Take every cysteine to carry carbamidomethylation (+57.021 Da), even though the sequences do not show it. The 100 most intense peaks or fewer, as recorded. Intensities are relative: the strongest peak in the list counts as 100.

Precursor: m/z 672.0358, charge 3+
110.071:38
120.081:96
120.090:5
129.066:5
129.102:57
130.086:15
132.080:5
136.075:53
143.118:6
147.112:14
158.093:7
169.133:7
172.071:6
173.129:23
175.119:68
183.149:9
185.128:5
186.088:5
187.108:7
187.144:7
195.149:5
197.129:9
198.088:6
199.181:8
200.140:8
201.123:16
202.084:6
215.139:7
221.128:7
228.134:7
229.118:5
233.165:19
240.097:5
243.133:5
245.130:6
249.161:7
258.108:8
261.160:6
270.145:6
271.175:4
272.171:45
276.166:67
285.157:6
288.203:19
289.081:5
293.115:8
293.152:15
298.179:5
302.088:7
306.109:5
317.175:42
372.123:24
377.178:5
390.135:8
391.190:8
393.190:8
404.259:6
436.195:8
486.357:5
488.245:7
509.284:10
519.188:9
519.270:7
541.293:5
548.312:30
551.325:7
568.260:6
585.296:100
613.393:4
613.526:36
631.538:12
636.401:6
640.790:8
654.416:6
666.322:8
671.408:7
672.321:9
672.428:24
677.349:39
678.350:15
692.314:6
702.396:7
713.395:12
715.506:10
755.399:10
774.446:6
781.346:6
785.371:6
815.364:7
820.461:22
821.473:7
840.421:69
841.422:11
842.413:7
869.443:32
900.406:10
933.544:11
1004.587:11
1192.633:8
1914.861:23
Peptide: KITQVIEFSVNGLPPDTR
Estimated probability: 90%
Modifications: none | Molecular formula: C90H148N24O28 | Monoisotopic mass: 2013.0895 Da | Mass error: -1.9 ppm | Bonds covered: 8 of 17 | Source protein: Uncharacterized protein LOC726321 (LOC726321, A0A7M7LNV0) | Location: 63-80 | Protein's organism: Apis mellifera | Neutral mass: 2013.086 Da
Fragment matches: {"585.296": "y5", "120.081": "immonium F", "175.119": "y1", "276.166": "y2", "869.443": "y8", "293.152": "y5^2+", "755.399": "y7", "666.322": "y12^2+", "391.190": "y3", "519.270": "y10-18^2+", "488.245": "y4", "158.093": "y1-17", "285.157": "internal-NGL", "568.260": "y5-17"}

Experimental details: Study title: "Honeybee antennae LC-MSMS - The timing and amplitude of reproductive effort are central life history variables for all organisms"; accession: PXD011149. The origin of the sample is Apis mellifera. Protease: trypsin. Acquisition was done on Q Exactive.